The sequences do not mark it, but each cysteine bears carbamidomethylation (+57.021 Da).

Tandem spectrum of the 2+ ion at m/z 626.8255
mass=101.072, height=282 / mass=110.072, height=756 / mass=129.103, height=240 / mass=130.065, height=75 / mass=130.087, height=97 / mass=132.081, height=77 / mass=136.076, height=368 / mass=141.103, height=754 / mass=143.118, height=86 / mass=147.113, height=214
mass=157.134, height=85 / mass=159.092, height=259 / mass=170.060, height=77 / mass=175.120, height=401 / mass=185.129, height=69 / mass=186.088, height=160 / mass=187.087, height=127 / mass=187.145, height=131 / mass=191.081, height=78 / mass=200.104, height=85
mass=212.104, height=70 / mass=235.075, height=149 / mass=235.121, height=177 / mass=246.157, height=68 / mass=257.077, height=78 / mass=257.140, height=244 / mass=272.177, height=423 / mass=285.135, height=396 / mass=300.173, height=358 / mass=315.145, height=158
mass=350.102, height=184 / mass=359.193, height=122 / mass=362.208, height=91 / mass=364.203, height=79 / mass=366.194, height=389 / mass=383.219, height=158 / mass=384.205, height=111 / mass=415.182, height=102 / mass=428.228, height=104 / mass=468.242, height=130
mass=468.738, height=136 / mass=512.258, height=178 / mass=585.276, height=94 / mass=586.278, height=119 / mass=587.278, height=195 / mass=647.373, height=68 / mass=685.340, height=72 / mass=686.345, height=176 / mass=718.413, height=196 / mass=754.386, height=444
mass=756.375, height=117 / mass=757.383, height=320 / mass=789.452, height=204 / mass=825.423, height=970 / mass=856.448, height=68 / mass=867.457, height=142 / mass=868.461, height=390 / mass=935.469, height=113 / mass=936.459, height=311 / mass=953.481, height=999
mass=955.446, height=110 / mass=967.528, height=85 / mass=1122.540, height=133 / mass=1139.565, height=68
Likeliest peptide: IWQAEIEHAR
Conf.: 0.99
PTMs: none; Chemical formula: C56H85N17O16; Mass error: +0.3 ppm; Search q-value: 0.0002; Protein: DinB superfamily protein (SRIMR7_35320, A0ABY3ZBD2); Location: 99-108; Observed mass: 1251.636 Da
Fragment ions:
mass=101.072, height=282 [imm(Q)] / mass=110.072, height=756 [imm(H)] / mass=129.103, height=240 [unassigned] / mass=130.065, height=75 [unassigned] / mass=130.087, height=97 [unassigned] / mass=132.081, height=77 [unassigned] / mass=136.076, height=368 [unassigned] / mass=141.103, height=754 [unassigned] / mass=143.118, height=86 [unassigned] / mass=147.113, height=214 [unassigned]
mass=157.134, height=85 [unassigned] / mass=159.092, height=259 [imm(W)] / mass=170.060, height=77 [unassigned] / mass=175.120, height=401 [y1] / mass=185.129, height=69 [unassigned] / mass=186.088, height=160 [unassigned] / mass=187.087, height=127 [unassigned] / mass=187.145, height=131 [unassigned] / mass=191.081, height=78 [unassigned] / mass=200.104, height=85 [int(QA)]
mass=212.104, height=70 [unassigned] / mass=235.075, height=149 [unassigned] / mass=235.121, height=177 [unassigned] / mass=246.157, height=68 [y2] / mass=257.077, height=78 [unassigned] / mass=257.140, height=244 [unassigned] / mass=272.177, height=423 [a2] / mass=285.135, height=396 [unassigned] / mass=300.173, height=358 [b2] / mass=315.145, height=158 [int(WQ)]
mass=350.102, height=184 [unassigned] / mass=359.193, height=122 [unassigned] / mass=362.208, height=91 [unassigned] / mass=364.203, height=79 [unassigned] / mass=366.194, height=389 [y3-NH3] / mass=383.219, height=158 [y3] / mass=384.205, height=111 [unassigned] / mass=415.182, height=102 [unassigned] / mass=428.228, height=104 [b3] / mass=468.242, height=130 [y8-H2O++]
mass=468.738, height=136 [unassigned] / mass=512.258, height=178 [y4] / mass=585.276, height=94 [unassigned] / mass=586.278, height=119 [unassigned] / mass=587.278, height=195 [unassigned] / mass=647.373, height=68 [unassigned] / mass=685.340, height=72 [unassigned] / mass=686.345, height=176 [unassigned] / mass=718.413, height=196 [unassigned] / mass=754.386, height=444 [y6]
mass=756.375, height=117 [unassigned] / mass=757.383, height=320 [unassigned] / mass=789.452, height=204 [unassigned] / mass=825.423, height=970 [y7] / mass=856.448, height=68 [unassigned] / mass=867.457, height=142 [unassigned] / mass=868.461, height=390 [unassigned] / mass=935.469, height=113 [y8-H2O] / mass=936.459, height=311 [y8-NH3] / mass=953.481, height=999 [y8]
mass=955.446, height=110 [unassigned] / mass=967.528, height=85 [unassigned] / mass=1122.540, height=133 [y9-NH3] / mass=1139.565, height=68 [y9]

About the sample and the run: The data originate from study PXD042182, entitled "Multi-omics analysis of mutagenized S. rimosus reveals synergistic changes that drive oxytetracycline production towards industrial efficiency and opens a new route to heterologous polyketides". The specimen is from Streptomyces rimosus subsp. rimosus. Experimental condition: material: cells. Protein digestion was performed with trypsin. The mass spectrometer used for acquisition was Q Exactive HF. Processing: isotope clusters collapsed and converted to charge 1; other peaks left as measured.